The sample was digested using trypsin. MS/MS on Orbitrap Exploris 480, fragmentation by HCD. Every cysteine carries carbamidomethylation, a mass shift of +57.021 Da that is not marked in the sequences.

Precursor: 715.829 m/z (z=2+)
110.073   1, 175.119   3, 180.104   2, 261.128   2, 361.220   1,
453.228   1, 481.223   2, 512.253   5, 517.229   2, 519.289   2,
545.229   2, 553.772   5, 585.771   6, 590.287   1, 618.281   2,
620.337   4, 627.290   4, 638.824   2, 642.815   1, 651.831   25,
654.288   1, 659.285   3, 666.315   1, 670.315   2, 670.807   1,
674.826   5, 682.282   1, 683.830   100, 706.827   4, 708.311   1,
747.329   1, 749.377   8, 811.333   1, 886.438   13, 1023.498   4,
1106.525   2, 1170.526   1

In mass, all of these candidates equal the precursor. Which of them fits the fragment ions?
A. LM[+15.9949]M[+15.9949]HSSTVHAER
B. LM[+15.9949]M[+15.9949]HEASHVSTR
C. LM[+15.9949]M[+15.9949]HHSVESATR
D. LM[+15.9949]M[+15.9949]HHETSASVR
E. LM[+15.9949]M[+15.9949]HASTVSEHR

Option D: LM[+15.9949]M[+15.9949]HHETSASVR. The number of matched b and y ions is 9 for A, 9 for B, 11 for C, 13 for D and 9 for E.

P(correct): 0.99
Ion assignments:
175.119  y1
361.220  y3
519.289  y5
620.337  y6
749.377  y7
886.438  y8
1023.498  y9
512.253  y9^2
1170.526  y10
585.771  y10^2
659.285  y11^2
261.128  b2
682.282  b5
553.772  y10-64^2
627.290  y11-64^2
481.223  b4-64
618.281  b5-64
747.329  b6-64
654.288  a5
683.830  prec-64^2
706.827  prec-18^2
110.073  immonium H